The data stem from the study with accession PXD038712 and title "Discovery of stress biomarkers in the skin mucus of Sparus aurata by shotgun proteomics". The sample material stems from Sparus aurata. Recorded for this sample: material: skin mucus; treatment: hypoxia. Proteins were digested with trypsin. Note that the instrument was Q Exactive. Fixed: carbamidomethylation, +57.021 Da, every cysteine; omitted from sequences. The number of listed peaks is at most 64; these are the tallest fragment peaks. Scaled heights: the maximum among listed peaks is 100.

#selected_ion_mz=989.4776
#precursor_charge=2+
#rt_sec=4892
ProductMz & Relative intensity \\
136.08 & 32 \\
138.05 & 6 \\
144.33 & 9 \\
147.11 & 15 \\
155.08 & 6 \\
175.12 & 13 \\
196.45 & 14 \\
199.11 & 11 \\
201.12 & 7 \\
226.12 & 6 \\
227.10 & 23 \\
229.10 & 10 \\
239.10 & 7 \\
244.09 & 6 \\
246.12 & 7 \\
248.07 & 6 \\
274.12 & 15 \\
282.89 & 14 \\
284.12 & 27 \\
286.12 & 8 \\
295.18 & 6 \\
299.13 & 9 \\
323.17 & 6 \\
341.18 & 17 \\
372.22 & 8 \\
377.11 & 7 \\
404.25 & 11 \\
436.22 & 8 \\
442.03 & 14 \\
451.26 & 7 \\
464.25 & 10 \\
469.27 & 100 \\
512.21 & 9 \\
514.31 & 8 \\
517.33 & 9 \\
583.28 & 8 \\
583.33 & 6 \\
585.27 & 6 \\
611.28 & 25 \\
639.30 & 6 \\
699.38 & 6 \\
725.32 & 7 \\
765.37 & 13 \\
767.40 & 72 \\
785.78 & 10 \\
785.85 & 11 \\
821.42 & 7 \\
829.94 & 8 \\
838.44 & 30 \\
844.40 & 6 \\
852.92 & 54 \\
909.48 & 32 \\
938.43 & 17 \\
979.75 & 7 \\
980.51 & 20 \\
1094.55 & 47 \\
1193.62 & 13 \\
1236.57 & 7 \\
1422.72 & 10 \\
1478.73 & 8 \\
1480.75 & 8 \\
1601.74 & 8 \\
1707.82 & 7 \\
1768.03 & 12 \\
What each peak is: 147.11 y1, 155.08 internal-GP, 199.11 internal-PE-28, 226.12 internal-PQ, 227.10 internal-PE, 229.10 internal-PM, 246.12 a2, 274.12 b2, 284.12 internal-PEG, 286.12 internal-GPM, 299.13 internal-PSN, 323.17 internal-PPQ, 372.22 y3, 451.26 y4-18, 469.27 y4, 512.21 internal-PEGPM, 611.28 internal-PEGPMV, 767.40 y7, 838.44 y8, 844.40 y17-17^2+, 852.92 y17^2+, 909.48 y9, 980.51 y10, 1094.55 y11, 1193.62 y12, 1478.73 y15
Candidate: SWPEGPMVNAAAPSNPPQK 0.99
Mods: none
Monoisotopic mass: 1976.9414 Da
Share of listed intensity explained: 61%
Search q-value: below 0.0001
Source protein: SWI/SNF related BAF chromatin remodeling complex subunit ATPase 4a (SMARCA4, A0A671YKX8)
Location: 301-319
Measured neutral mass: 1976.941 Da
Order taken from the database: S1-W2, P3-E4, G5-M7, P13-N15, P17-Q18